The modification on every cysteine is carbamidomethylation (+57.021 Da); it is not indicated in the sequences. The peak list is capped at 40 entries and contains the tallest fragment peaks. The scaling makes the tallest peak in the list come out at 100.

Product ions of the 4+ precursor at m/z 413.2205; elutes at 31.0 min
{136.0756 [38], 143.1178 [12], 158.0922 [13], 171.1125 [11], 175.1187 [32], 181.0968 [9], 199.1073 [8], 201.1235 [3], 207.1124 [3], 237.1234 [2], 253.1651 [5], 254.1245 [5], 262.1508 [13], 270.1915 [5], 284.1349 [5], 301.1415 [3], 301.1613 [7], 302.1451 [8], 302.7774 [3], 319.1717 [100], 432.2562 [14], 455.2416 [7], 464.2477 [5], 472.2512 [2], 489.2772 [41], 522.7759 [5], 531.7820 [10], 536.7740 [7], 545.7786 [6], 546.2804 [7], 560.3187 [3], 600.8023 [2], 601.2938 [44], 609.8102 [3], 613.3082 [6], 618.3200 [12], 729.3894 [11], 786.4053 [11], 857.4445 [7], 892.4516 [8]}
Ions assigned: y1 (175.1187), y2 (262.1508), y3 (319.1717), y4 (432.2562), y5 (489.2772), y6 (560.3187), b2 (270.1915), b5 (601.2938), b6 (729.3894), b8++ (464.2477), b9++ (545.7786), b11++ (609.8102), y1-NH3 (158.0922), y3-H2O (301.1613), y3-NH3 (302.1451), y5-NH3 (472.2512), b2-NH3 (253.1651), b8-H2O++ (455.2416), b9-H2O++ (536.7740), b11-H2O++ (600.8023), int. GL-CO (143.1178), int. GL (171.1125), int. PT-H2O (181.0968), int. PT (199.1073), imm Y (136.0756), b9++ 13C (546.2804)
Best candidate: LRESDKPTYAGLGSR, probability 0.99
Modifications: none
Chemical formula: C70H116N22O24
Error: -0.2 ppm
Bonds covered: 10 of 14
Neutral mass: 1648.853 Da
Order taken from the database: L1-R2, E3-D5, P7-T8

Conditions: Sample details: organism: Homo sapiens (ancient); material: dental calculus; extract: demineralized, SP3 protein extraction. Protein cleavage by trypsin. Acquisition instrument: Q Exactive.